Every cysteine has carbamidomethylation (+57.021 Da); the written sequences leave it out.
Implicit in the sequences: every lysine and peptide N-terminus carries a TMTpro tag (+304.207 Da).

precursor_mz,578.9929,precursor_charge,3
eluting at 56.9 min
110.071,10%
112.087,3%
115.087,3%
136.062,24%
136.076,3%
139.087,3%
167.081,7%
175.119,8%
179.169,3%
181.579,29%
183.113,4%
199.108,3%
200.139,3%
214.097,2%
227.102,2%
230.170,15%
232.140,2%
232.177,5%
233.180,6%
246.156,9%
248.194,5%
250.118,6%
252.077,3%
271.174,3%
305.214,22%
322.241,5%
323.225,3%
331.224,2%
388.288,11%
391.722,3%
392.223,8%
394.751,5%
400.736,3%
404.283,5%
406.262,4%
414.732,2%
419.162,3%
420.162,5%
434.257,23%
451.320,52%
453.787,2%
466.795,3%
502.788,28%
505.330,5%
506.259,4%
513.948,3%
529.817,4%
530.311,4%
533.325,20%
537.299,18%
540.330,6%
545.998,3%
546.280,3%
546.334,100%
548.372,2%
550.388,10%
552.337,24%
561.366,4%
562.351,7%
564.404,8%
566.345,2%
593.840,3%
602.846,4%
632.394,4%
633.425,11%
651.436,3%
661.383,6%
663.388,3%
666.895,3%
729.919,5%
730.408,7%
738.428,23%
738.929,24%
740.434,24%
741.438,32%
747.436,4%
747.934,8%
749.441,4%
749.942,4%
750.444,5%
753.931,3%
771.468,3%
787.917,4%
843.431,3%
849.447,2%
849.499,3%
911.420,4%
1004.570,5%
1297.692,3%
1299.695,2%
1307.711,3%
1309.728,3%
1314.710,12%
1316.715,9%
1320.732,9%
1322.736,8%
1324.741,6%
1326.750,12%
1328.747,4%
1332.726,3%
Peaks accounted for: 451.32 [y1 +K] | 564.40 [y2 +L] | 434.26 [b1 +E] | 533.33 [b2 +V] | 632.39 [b3 +V] | 394.75 [b4++ +R] | 1004.57 [b6 +TD] | 502.79 [b6++] | 633.43 [y3-H3PO4] | 849.50 [y5-H3PO4] | 771.47 [b4-NH3] | 537.30 [b7-H3PO4++] | 593.84 [b8-H3PO4++] | 406.26 [a1] | 505.33 [a2] | 546.33 [parent-H3PO4+++] | 112.09 [Imm-R-NH3] | 305.21 [whole tag]
Peptide call: EVVRTDS(ph)LK
Posterior probability: 99%
Modified residues: phosphorylation on S7
Intensity explained: 37%
Bonds covered: 7 of 8
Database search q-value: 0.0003
Order not fixed by the main ion series: T5-D6

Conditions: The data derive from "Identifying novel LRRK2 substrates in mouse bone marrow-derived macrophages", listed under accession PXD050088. The sample derives from Mus musculus. The digest was prepared with trypsin. The measurements used Orbitrap Eclipse as the mass spectrometer and HCD for fragmentation.